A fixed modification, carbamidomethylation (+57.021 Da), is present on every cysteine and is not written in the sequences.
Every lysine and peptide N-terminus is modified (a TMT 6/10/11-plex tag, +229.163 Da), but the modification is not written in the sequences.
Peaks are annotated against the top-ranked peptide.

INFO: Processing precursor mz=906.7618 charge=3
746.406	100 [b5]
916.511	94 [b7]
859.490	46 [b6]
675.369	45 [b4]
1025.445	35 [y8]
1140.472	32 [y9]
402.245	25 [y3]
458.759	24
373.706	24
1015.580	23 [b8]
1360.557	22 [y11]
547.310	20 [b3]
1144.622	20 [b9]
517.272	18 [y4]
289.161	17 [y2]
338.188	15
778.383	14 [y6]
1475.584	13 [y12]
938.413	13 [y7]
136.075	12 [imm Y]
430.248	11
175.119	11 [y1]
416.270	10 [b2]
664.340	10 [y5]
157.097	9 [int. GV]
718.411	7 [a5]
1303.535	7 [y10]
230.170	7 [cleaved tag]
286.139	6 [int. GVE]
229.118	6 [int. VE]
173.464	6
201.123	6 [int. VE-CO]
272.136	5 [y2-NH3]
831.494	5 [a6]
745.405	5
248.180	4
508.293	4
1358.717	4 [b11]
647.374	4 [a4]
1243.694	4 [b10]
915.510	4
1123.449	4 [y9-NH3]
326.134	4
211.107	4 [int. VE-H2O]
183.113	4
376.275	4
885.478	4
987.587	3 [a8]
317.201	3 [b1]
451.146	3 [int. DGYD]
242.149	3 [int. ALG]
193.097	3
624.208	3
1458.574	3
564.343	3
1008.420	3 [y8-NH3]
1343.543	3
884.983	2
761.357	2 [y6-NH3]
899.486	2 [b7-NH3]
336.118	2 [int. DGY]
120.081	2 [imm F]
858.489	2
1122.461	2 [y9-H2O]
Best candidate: SVMQALGVEVDGYDSCNFDINR (confidence 0.99)
Mods: only the fixed ones
Intensity explained: 84%
Cleavages seen: 21 of 21
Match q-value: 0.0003
Protein: Carboxypeptidase (CTHT_0026440, G0S6J5)
Position in protein: 416-437
Species: Chaetomium thermophilum
Order not shown by the fragments: none

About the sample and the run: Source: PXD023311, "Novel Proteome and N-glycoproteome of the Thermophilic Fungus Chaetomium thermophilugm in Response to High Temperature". The material is from Thermochaetoides thermophila. The sample: strain: CGMCC 3.17990; material: mycelium; medium: CCM medium; time: 3 days growth; temperature: 30, 50 and 55 °C mixed in one TMT set; fraction: 17. Protein digestion was performed with trypsin. Acquisition details: instrument Q Exactive Plus, fragmentation HCD.